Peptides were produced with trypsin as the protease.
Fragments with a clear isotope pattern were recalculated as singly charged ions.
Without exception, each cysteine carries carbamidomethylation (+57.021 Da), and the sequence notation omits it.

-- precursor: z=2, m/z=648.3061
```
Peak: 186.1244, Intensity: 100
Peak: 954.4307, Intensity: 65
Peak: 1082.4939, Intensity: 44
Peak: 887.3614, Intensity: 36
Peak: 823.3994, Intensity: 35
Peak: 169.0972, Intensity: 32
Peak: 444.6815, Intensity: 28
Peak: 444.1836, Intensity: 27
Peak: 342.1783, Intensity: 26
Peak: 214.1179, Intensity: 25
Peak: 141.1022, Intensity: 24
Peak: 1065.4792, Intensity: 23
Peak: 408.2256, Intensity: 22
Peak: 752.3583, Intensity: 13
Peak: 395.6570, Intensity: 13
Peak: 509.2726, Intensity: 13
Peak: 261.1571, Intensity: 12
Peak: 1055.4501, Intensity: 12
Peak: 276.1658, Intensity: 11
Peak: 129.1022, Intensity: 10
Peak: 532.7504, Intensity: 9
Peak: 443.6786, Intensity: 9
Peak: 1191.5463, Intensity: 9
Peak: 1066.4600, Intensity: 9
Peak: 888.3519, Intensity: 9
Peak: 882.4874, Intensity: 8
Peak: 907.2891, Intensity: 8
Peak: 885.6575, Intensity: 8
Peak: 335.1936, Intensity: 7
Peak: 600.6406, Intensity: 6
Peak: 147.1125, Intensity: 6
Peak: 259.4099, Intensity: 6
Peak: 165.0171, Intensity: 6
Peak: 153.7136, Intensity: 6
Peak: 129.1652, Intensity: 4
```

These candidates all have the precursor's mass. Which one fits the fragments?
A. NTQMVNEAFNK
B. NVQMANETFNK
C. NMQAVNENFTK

Option B, NVQMANETFNK. b and y ions with a match: 3 for A, 10 for B and 3 for C.

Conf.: 99%
What each peak is:
- y1 +K, 147.1125
- y2 +N, 261.1571
- y3 +F, 408.2256
- y4 +T, 509.2726
- y6 +NE, 752.3583
- y7 +A, 823.3994
- y8 +M, 954.4307
- y9 +Q, 1082.4939
- b2 +NV, 214.1179
- b3 +Q, 342.1783
- y1-H2O, 129.1022
- y9-NH3, 1065.4792
- y9-H2O²⁺, 532.7504
- a2, 186.1244